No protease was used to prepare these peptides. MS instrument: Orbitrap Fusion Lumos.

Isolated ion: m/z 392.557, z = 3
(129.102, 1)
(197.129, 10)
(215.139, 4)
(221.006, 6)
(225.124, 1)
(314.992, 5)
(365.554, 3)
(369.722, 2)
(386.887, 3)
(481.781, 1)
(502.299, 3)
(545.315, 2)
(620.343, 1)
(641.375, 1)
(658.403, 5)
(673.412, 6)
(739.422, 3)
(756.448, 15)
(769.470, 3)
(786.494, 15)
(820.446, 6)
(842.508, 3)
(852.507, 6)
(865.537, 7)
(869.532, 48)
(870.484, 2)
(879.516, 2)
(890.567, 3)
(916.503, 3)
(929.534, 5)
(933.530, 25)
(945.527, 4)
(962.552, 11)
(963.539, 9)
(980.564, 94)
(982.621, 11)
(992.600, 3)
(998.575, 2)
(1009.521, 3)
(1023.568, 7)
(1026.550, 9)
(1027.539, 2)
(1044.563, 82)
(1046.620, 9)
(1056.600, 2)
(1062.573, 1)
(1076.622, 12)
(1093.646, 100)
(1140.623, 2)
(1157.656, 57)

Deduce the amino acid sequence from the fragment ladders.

The precursor ion at m/z 392.557 carries charge 3+, so its neutral mass is 1174.649 Da.

From a start of water plus a proton (19.018), the y ions read from the C-terminal end:
y(n) 502.299: +483.281 = residues not identified by this step
y(n) 658.403: +156.104 = R
y(n) 786.494: +128.091 = K
y(n) 933.530: +147.036 = M(+15.99)
y(n) 1046.620: +113.090 = L/I
Last y -> MH+ (whole peptide): 129.04 = E

The b ladder begins at 1.007 (a proton) and is read from the N-terminus:
b(n) 929.534: +928.527 = residues not identified by this step
b(n) 1044.563: +115.029 = D
From: last b ion; to: whole peptide (MH+ - H2O); difference: 113.08 = L/I

Between the cleavages of b 929.534 and y 502.299, by the precursor mass: 255.17 = possibly R + V (order not shown)

The steps fix ELM[Oxidation]KR[gap 255.17]DL, where a mass stands for residues that they leave open. Any L could be I.

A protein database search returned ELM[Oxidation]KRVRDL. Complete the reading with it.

The gap of 255.17 is VR, calculated 255.170.
The peptide's calculated mass is 1174.649 Da.

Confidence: very high, 99%
Annotated peaks: a2 at 215.139; b2-H2O at 225.124; y4 at 502.299; y5-NH3 at 641.375; y5 at 658.403; y6-NH3 at 769.470; y6 at 786.494; b7-CH4SO at 865.537; y7-CH4SO at 869.532; y7-NH3 at 916.503; b7 at 929.534; y7 at 933.530; b8-CH4SO at 980.564; y8-CH4SO at 982.621; b8-H2O at 1026.550; b8-NH3 at 1027.539; b8 at 1044.563; y8 at 1046.620